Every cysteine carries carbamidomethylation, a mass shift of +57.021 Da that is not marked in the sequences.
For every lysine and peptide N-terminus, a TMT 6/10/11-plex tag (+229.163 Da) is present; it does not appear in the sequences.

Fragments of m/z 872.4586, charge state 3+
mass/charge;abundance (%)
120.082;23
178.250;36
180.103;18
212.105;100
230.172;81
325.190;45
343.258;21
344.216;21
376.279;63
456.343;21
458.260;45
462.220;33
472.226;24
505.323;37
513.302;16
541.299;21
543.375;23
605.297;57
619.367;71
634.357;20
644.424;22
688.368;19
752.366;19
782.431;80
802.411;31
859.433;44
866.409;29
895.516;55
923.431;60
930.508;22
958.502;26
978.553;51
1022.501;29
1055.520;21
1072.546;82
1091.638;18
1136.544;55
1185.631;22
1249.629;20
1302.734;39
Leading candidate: NNM[+15.9949]FNGVNLPNIM[+15.9949]LYNEK (prob. 0.99)
Modified residues: oxidation on M3 and oxidation on M13 | Calculated monoisotopic mass: 2614.3289 Da | Mass error: +9.6 ppm | Cleavages seen: 14 of 17 | Protein: Carboxynorspermidine decarboxylase (Dhaf_1556, B8FP81) | Residues: 340-357 | Taxon: Desulfitobacterium hafniense | Measured neutral mass: 2614.354 Da
Assignments: F immonium (120.082), int. PN (212.105), tag ion (230.172), int. NLP (325.190), b1 (344.216), y1 (376.279), b2 (458.260), int. PNIM[+15.9949] (472.226), y2 (505.323), b3-CH4SO (541.299), b3 (605.297), y3 (619.367), b4-CH4SO (688.368), b4 (752.366), y4 (782.431), b5-CH4SO (802.411), b6-CH4SO (859.433), b5 (866.409), y5 (895.516), b6 (923.431), b7-CH4SO (958.502), y6-CH4SO (978.553), b7 (1022.501), b8-CH4SO (1072.546), y7-CH4SO (1091.638), b8 (1136.544), b9-CH4SO (1185.631), b9 (1249.629), y9-CH4SO (1302.734)

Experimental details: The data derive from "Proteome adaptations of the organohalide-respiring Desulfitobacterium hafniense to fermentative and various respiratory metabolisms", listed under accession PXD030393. Taxon: Desulfitobacterium hafniense DCB-2. Proteolysis: trypsin. Spectra were recorded on Orbitrap Fusion Lumos using HCD fragmentation.